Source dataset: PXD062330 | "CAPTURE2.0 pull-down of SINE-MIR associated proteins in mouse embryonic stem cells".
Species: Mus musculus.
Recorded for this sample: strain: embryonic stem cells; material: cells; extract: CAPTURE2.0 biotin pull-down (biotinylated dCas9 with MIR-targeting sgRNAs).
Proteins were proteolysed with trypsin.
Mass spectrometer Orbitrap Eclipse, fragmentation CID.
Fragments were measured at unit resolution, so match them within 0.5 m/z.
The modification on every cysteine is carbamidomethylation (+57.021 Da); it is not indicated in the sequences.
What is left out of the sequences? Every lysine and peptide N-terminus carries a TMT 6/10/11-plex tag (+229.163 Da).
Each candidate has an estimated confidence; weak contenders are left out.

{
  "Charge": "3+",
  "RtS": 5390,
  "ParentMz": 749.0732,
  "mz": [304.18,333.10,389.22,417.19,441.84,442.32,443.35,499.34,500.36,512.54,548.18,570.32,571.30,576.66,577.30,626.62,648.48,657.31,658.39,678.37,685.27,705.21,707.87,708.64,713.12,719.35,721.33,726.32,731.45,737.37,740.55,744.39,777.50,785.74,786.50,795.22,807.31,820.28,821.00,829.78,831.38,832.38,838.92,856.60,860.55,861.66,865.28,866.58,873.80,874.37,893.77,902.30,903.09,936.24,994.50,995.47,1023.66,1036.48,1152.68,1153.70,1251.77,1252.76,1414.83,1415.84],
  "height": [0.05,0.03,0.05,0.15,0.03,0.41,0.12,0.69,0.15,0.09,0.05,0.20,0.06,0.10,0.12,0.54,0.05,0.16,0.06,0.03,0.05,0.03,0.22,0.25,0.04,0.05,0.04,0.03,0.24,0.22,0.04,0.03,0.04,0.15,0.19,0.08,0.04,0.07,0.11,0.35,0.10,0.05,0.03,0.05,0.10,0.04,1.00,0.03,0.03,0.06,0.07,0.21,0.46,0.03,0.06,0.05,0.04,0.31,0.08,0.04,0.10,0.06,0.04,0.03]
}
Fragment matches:
- 865.28: b14-H2O 2+
- 499.34: y5
- 626.62: b9 2+
- 442.32: y4
- 829.78: b13-H2O 2+
- 1036.48: b18 2+
- 707.87: b10 2+
- 902.30: b15 2+
- 570.32: y6
- 657.31: y7
- 500.36: y5 M+1
- 443.35: y4 M+1
- 1251.77: b9
- 860.55: b6
- 831.38: y9
- 512.54: b7 2+
- 1152.68: b8
- 994.50: y10
- 1252.76: b9 M+1
- 571.30: y6 M+1
- 658.39: y7 M+1
- 648.48: b4
- 832.38: y9 M+1
- 995.47: y10 M+1
- 1153.70: b8 M+1
- 861.66: b6 M+1
- 1023.66: b7
- 1414.83: b10
- 726.32: y8-H2O
- 744.39: y8
- 1415.84: b10 M+1
ID: TLFGVLYEVYSSSAGPAVR (confidence 99%)
Elemental formula: C101[13C]4H162N23[15N]O30
Calculated monoisotopic mass: 2244.1993 Da
Mass error: -0.7 ppm
Matched intensity: 65%
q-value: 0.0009
From protein: E3 ubiquitin-protein ligase TRIP12 (Trip12, G5E870)
Taxon: Mus musculus
Neutral mass: 2244.198 Da
Stretches of unproven order: T1-G4, V5-L6, P16-V18